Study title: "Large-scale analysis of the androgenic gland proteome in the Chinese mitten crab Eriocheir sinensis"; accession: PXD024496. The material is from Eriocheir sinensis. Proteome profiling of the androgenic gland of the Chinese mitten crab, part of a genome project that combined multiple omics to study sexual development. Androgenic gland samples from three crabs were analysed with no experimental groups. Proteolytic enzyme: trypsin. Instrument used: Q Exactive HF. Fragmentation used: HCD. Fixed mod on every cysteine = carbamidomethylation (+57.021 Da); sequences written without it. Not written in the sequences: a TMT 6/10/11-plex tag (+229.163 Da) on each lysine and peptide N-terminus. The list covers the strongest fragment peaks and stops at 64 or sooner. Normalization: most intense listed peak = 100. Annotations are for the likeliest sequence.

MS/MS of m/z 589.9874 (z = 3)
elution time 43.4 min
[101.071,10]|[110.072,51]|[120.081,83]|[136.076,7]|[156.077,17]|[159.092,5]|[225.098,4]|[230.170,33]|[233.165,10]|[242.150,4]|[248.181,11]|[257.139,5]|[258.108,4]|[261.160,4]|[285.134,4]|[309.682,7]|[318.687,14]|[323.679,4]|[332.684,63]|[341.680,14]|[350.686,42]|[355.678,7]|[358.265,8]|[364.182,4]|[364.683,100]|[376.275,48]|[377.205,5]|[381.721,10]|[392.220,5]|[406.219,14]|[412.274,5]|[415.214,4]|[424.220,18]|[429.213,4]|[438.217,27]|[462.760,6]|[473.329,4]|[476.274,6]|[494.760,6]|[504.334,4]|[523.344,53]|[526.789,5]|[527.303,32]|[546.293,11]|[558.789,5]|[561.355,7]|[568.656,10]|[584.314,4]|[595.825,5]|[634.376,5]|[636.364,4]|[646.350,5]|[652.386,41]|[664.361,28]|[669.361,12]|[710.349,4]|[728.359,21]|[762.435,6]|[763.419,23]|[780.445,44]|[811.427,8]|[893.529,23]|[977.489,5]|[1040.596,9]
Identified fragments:
- Imm-Q, 101.071
- Imm-H, 110.072
- Imm-F, 120.081
- whole tag, 230.170
- int FL-CO, 233.165
- int LQ, 242.150
- int HF-CO, 257.139
- int QE, 258.108
- int FL, 261.160
- int HF, 285.134
- b4-H2O++, 355.678
- y1-H2O+, 358.265
- b4++, 364.683
- y1+, 376.275
- b1+, 377.205
- y4-H2O++, 381.721
- b2-CH4SO+, 412.274
- b5-H2O++, 429.213
- b5++, 438.217
- b2+, 476.274
- b6++, 494.760
- y2+, 523.344
- b3-CH4SO+, 527.303
- b7++, 558.789
- precursor-CH4SO+++, 568.656
- precursor-NH3+++, 584.314
- y3-H2O+, 634.376
- y3+, 652.386
- b4-CH4SO+, 664.361
- b4-H2O+, 710.349
- b4+, 728.359
- y4-H2O+, 762.435
- y4-NH3+, 763.419
- y4+, 780.445
- b5-CH4SO+, 811.427
- y5+, 893.529
- y6+, 1040.596
Ranking:
  M[+15.9949]VN[+0.9840]HFLQEFK (high)
Theoretical neutral mass: 1766.9431 Da | Explained intensity: 71% | Protein match: Heat shock 70 kDa protein cognate 4 (HSP70, B5AMI7) | Position in protein: 237-246 | Stretches of unproven order: N3-H4